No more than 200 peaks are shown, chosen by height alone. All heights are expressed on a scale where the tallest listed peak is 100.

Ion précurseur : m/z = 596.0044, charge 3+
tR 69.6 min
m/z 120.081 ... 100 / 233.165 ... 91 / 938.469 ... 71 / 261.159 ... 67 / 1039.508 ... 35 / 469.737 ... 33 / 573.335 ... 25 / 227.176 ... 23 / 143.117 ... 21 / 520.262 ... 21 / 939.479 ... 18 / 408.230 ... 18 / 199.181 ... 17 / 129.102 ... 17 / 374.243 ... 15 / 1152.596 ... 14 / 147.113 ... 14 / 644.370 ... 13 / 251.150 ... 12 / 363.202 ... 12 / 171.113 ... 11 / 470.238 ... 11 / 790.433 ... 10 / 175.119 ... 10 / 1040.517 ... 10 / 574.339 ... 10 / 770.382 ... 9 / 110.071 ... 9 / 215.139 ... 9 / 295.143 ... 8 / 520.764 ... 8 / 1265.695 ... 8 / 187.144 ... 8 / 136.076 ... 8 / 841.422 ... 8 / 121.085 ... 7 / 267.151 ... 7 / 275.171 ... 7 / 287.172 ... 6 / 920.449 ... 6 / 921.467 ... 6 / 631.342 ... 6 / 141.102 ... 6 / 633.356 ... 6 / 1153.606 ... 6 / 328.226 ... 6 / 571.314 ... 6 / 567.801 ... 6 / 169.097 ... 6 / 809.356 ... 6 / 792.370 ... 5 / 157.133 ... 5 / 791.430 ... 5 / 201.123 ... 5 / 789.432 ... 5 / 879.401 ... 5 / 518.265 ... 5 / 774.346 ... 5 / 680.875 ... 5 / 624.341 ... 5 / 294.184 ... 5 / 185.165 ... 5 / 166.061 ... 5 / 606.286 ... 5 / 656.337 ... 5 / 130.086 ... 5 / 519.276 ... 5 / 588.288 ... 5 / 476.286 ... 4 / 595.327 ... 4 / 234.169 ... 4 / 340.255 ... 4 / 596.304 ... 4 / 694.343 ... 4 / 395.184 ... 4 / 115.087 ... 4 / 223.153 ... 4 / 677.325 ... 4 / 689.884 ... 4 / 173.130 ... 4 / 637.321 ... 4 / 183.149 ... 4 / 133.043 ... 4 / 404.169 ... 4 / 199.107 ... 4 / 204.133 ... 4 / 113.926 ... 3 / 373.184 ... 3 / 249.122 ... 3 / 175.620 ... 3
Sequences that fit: {"LFFILLTPANHSVADK": "fairly confident, 90%"}
Modifications: none | Molecular formula: C85H132N20O22 | Monoisotopic mass: 1784.9825 Da | Share of listed intensity explained: 74% | Source protein: Intermembrane lipid transfer protein VPS13A (Vps13a, Q5H8C4) | Position in protein: 1931-1946 | Taxon: Mus musculus | Observed mass: 1784.991 Da | Residues the ladder does not order: L1-F2, S12-D15
Fragment assignments: 147.113 y1 +K, 519.276 y5, 656.337 y6 +H, 770.382 y7 +N, 841.422 y8 +A, 938.469 y9 +P, 469.737 y9++, 1039.508 y10 +T, 520.262 y10++, 1152.596 y11 +L, 1265.695 y12 +L, 633.356 y12++, 689.884 y13++ +I, 261.159 b2 +LF, 408.230 b3 +F, 129.102 y1-H2O, 130.086 y1-NH3, 920.449 y9-H2O, 567.801 y11-H2O++, 624.341 y12-H2O++, 680.875 y13-H2O++, 233.165 a2, 141.102 internal PA-CO, 143.117 internal VA-CO, 169.097 internal PA, 171.113 internal VA, 187.144 internal LT-CO, 199.107 internal TP, 199.181 internal IL-CO, 215.139 internal LT, 227.176 internal IL, 267.151 internal FF-CO, 295.143 internal FF, 328.226 internal LLT, 374.243 internal FIL, 110.071 immonium H, 120.081 immonium F, 121.085 immonium F M+1, 234.169 a2 M+1, 470.238 y9++ M+1, 520.764 y10++ M+1, 939.479 y9 M+1, 1040.517 y10 M+1, 1153.606 y11 M+1

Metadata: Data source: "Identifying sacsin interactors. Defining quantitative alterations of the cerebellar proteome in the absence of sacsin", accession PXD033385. Species in the dataset: Homo sapiens and Mus musculus. Sample conditions: strain: C57BL/6; material: cerebellum; genotype: wild type; extract: whole tissue lysate (8 M urea); method: Orbitrap Exploris 480. The digesting enzyme was trypsin. Tandem mass spectra were obtained by HCD.